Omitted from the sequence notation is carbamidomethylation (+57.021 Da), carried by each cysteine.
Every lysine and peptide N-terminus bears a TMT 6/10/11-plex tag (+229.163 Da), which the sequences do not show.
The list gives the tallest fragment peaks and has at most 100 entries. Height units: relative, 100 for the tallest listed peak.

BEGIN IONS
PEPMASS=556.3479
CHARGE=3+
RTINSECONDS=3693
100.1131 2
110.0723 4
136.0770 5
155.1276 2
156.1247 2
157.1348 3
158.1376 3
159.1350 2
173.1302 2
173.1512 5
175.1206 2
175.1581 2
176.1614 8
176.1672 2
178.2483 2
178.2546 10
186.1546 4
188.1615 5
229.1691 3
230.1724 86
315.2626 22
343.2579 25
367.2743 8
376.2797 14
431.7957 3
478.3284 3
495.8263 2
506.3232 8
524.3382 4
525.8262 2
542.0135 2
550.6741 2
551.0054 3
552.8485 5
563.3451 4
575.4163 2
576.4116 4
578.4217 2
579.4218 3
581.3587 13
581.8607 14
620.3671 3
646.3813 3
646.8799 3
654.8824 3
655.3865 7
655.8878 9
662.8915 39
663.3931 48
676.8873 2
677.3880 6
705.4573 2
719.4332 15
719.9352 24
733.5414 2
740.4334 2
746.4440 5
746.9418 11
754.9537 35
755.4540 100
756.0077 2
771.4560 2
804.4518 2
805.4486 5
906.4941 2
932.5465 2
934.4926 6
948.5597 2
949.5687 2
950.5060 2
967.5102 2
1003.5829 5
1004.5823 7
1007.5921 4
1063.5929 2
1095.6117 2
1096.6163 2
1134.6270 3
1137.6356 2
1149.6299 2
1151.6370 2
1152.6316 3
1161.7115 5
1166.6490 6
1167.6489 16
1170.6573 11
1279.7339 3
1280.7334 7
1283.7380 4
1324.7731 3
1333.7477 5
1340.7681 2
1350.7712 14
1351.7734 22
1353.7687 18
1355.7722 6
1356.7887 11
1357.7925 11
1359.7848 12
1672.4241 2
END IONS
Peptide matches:
1) IYGGGQEKK | high, 99%
Modifications: only the fixed ones; Molecular formula: C67[13C]12H130N15[15N]3O20; Calculated monoisotopic mass: 1666.0022 Da; Precursor mass error: +11.8 ppm; Cleavages seen: 8 of 8; Protein: Cysteine desulfurase IscS (iscS, B8FQR1); Protein positions: 224-232; Species: Desulfitobacterium hafniense
Identified fragments: 376.2797 = y1, 733.5414 = y2, 367.2743 = y2^2+, 431.7957 = y3^2+, 495.8263 = y4^2+, 524.3382 = y5^2+, 552.8485 = y6^2+, 1161.7115 = y7, 581.3587 = y7^2+, 1324.7731 = y8, 662.8915 = y8^2+, 343.2579 = b1, 506.3232 = b2, 563.3451 = b3, 620.3671 = b4, 677.3880 = b5, 805.4486 = b6, 934.4926 = b7, 646.3813 = b8^2+, 315.2626 = a1, 478.3284 = a2, 906.4941 = a7, 550.6741 = precursor-NH3^3+, 136.0770 = immonium Y, 230.1724 = whole tag, 551.0054 = precursor-NH3^3+ M+1, 581.8607 = y7^2+ M+1, 646.8799 = b8^2+ M+1, 663.3931 = y8^2+ M+1

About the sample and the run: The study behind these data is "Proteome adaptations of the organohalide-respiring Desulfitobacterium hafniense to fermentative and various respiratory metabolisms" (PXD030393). Sample organism: Desulfitobacterium hafniense DCB-2. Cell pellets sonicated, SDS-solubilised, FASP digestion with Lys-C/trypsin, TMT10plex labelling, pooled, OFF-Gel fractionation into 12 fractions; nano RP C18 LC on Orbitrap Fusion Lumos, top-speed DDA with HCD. Enzyme: trypsin. Instrument: Orbitrap Fusion Lumos, HCD.